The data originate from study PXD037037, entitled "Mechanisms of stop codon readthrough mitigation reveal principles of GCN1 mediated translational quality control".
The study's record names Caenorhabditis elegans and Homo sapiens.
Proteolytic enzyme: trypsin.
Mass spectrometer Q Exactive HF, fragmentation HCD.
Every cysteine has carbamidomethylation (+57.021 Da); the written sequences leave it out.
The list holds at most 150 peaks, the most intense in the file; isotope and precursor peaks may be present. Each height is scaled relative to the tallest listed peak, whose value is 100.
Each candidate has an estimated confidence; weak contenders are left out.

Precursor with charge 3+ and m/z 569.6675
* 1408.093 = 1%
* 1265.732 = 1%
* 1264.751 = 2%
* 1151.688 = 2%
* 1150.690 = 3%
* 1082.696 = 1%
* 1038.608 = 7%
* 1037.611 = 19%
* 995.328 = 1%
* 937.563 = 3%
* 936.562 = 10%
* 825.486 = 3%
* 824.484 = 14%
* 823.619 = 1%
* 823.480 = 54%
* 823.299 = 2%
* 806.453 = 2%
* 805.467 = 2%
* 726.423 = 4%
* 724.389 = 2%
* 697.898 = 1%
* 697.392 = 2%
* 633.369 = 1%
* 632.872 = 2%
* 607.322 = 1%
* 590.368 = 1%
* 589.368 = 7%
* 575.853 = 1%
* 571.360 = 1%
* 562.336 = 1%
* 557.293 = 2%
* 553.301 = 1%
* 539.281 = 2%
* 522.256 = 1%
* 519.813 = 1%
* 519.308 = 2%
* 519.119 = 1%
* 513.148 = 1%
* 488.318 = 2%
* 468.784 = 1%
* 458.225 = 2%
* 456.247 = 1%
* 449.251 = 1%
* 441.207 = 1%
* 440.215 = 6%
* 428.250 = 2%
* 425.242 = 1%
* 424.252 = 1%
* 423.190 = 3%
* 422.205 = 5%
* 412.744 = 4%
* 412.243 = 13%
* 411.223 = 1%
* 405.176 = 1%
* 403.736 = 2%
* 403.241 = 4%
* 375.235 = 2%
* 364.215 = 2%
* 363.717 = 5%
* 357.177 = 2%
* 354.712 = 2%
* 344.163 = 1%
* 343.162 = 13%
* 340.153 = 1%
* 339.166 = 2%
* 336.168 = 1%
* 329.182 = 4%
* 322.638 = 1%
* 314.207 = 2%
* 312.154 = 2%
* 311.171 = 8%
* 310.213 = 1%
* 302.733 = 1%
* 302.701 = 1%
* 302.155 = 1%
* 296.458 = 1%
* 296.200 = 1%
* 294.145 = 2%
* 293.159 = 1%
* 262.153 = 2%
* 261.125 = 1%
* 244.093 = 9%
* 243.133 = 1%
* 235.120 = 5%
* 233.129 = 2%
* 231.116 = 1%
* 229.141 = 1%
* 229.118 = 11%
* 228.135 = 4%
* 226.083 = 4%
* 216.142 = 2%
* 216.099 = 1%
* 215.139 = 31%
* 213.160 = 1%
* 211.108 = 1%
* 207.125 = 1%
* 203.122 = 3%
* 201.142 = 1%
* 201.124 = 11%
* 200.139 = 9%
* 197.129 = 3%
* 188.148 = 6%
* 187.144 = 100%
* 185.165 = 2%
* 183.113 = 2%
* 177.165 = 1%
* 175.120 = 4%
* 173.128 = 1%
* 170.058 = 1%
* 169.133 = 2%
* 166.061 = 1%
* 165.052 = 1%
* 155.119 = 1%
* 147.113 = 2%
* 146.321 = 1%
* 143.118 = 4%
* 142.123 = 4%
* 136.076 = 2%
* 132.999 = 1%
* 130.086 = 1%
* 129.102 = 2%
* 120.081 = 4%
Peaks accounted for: 173.13: int(LS-CO), 175.12: y1, 183.11: int(LS-H2O), 185.17: int(IV-CO), 187.14: a2, 188.15: a2 iso1, 197.13: b2-H2O, 200.14: int(NI-CO), 201.12: int(LS), 201.14: int(NI-CO) iso1, 207.13: int(PH-CO), 211.11: int(VE-H2O), 213.16: int(IV), 215.14: b2, 216.10: int(EN-CO), 216.14: b2 iso1, 226.08: int(EN-H2O), 228.14: int(NI), 229.12: int(VE), 229.14: int(NI) iso1, 235.12: int(PH), 244.09: int(EN), 262.15: y2, 296.20: b3-H2O, 311.17: int(NIT-H2O), 314.21: b3, 329.18: int(NIT), 336.17: int(PHT), 339.17: int(ENI-H2O), 343.16: int(VEN), 344.16: int(VEN) iso1, 354.71: y6-H2O²⁺, 357.18: int(ENI), 363.72: y6²⁺, 375.24: y3, 403.24: y7-H2O²⁺, 403.74: y7-NH3²⁺, 412.24: y7²⁺, 412.74: y7²⁺ iso1, 425.24: b4-H2O, 449.25: int(TLPH), 456.25: int(IVEN), 458.23: int(ENIT), 468.78: y8²⁺, 488.32: y4, 519.31: y9²⁺, 519.81: y9²⁺ iso1, 539.28: b5-H2O, 557.29: b5, 562.34: int(PHTLL), 571.36: y5-H2O, 575.85: y10²⁺, 589.37: y5, 590.37: y5 iso1, 632.87: y11²⁺, 633.37: y11²⁺ iso1, 697.39: y12²⁺, 697.90: y12²⁺ iso1, 726.42: y6, 805.47: y7-H2O, 806.45: y7-NH3, 823.48: y7, 824.48: y7 iso1, 825.49: y7 iso2, 936.56: y8, 937.56: y8 iso1, 1037.61: y9, 1038.61: y9 iso1, 1150.69: y10, 1151.69: y10 iso1, 1264.75: y11
Matches:
1) TIVENITLPHTLLSR | 0.99
Backbone bonds with an ion: 13 of 14 | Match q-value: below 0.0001 | Organism: Caenorhabditis elegans | Order not shown by the fragments: T1-I2